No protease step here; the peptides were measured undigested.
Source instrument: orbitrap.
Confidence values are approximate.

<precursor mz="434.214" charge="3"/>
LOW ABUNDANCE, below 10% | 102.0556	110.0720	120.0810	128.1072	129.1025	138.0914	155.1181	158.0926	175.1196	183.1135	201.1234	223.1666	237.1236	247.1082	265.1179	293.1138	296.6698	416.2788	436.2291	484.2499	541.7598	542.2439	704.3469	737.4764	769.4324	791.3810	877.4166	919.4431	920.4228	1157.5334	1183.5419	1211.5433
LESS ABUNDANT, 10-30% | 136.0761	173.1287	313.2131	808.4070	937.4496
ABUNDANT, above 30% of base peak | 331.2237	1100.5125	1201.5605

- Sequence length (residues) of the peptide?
  11 residues.

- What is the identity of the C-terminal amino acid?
  Residue: arginine (R).

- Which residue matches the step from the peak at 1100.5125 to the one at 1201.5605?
  It works out to 101.0480, which fits threonine (T) (residue mass 101.0477).

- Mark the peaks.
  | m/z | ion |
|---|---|
| 102.06 | imm. E |
| 120.08 | imm. F |
| 136.08 | imm. Y |
| 158.09 | y1-NH3 |
| 173.13 | a2 |
| 175.12 | y1 |
| 183.11 | b2-H2O |
| 201.12 | b2 |
| 237.12 | int(TY-CO) |
| 247.11 | int(TY-H2O) |
| 265.12 | int(TY) |
| 293.11 | int(YE) |
| 296.67 | y5++ |
| 436.23 | y4 |
| 541.76 | y9-H2O++ |
| 542.24 | y9-NH3++ |
| 704.35 | y6-NH3 |
| 791.38 | y7-NH3 |
| 808.41 | y7 |
| 919.44 | y8-H2O |
| 920.42 | y8-NH3 |
| 937.45 | y8 |
| 1100.51 | y9 |
| 1183.54 | y10-H2O |
| 1201.56 | y10 |

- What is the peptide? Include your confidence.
    VTYESERGGFR (99%)

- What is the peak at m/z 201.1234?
  What appears at m/z 201.1234 is b2, namely the first 2 residues (VT), charge 1+.

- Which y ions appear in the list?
  y1, y4, y5, y7, y8, y9 and y10.